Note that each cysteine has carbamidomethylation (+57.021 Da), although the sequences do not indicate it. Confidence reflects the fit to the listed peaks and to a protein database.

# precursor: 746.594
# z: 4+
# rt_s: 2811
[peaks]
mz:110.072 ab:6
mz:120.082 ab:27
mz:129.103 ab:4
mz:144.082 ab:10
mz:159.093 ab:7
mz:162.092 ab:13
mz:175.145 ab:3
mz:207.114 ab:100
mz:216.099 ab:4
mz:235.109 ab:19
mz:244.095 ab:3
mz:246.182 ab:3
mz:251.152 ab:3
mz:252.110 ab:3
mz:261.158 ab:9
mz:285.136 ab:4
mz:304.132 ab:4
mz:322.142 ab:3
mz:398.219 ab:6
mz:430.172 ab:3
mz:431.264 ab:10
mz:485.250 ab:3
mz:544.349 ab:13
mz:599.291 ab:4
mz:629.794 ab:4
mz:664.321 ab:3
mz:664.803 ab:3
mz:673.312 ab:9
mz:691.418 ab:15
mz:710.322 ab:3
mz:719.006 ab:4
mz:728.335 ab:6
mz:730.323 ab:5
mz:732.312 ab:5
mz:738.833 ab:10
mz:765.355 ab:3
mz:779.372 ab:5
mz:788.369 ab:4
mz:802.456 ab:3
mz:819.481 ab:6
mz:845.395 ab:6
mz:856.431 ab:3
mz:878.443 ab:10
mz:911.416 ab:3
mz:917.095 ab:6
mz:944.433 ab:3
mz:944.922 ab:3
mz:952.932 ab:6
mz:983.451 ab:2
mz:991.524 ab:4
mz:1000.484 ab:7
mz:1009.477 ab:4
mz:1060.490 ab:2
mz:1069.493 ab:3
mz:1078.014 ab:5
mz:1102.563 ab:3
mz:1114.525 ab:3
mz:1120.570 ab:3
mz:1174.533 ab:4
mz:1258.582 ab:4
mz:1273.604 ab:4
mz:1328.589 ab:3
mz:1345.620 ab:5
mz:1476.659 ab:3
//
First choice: SFSSSWFHLNTNVMSGSNGSKENSHNK
Probability: 99%
Modifications: none | Theoretical neutral mass: 2982.3315 Da | Matched intensity: 73% | Bonds covered: 18 of 26 | Source protein: ADP-ribose pyrophosphatase, mitochondrial (NUDT9, Q9BW91) | Residues: 38-64 | Taxon: Homo sapiens | Order not fixed by the main ion series: S1-F2, S4-F7, N10-T11, G16-S17, G19-S20, N26-K27
Fragment assignments: 110.07 -> imm. H; 120.08 -> imm. F; 129.10 -> y1-H2O; 159.09 -> imm. W; 207.11 -> a2; 216.10 -> internal NT; 235.11 -> b2; 244.10 -> internal EN; 251.15 -> internal HL; 252.11 -> internal HN; 261.16 -> y2; 285.14 -> internal FH; 304.13 -> b3-H2O; 322.14 -> b3; 398.22 -> y3; 485.25 -> y4; 599.29 -> y5; 629.79 -> y12²⁺; 664.80 -> y13-NH3²⁺; 673.31 -> y13²⁺; 710.32 -> y6-H2O; 719.01 -> y20³⁺; 728.34 -> y6; 730.32 -> y14-NH3²⁺; 738.83 -> y14²⁺; 779.37 -> y15-H2O²⁺; 788.37 -> y15²⁺; 845.40 -> y16²⁺; 856.43 -> y7; 917.10 -> y25³⁺; 944.43 -> y18-NH3²⁺; 952.93 -> y18²⁺; 983.45 -> y9-NH3; 1000.48 -> y9; 1009.48 -> y19²⁺; 1069.49 -> y20-NH3²⁺; 1078.01 -> y20²⁺; 1114.53 -> y10; 1258.58 -> y12; 1328.59 -> y13-NH3; 1345.62 -> y13; 1476.66 -> y14

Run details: organism=Homo sapiens. Tandem mass spectra were obtained by HCD.